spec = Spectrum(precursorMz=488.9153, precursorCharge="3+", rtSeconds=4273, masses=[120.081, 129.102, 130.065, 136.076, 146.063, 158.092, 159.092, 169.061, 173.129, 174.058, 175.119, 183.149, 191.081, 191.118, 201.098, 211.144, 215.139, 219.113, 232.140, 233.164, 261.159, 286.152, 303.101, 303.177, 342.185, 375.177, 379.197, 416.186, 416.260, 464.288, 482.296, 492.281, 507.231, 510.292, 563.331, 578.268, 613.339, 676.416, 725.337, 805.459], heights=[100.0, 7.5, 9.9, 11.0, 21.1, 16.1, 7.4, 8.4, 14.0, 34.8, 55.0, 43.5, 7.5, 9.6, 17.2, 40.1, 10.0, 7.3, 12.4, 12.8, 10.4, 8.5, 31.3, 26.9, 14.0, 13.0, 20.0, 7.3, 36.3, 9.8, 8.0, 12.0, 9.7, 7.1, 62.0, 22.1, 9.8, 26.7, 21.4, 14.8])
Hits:
1. EGLPLMVFANW[Dioxidation]R | possible
Observed mass: 1463.724 Da
Ion assignments: 175.119 y1; 507.231 y3; 578.268 y4; 725.337 y5; 510.292 b5; 158.092 y1-NH3; 375.177 y2-H2O; 169.061 b2-H2O; 379.197 b4-H2O; 492.281 b5-H2O; 482.296 a5; 342.185 internal-PLM; 120.081 imm F; 159.092 imm W

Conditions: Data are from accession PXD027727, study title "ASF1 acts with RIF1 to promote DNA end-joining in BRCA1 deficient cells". The biological source of the sample is Homo sapiens. Experimental condition: strain: HEK293T; material: cells; genotype: overexpression of SFB-tagged ASF1B; treatment: bait: SFB-ASF1B; extract: tandem affinity purification. The peptides result from digestion with trypsin. The instrument was Q Exactive HF, and the fragmentation method was HCD.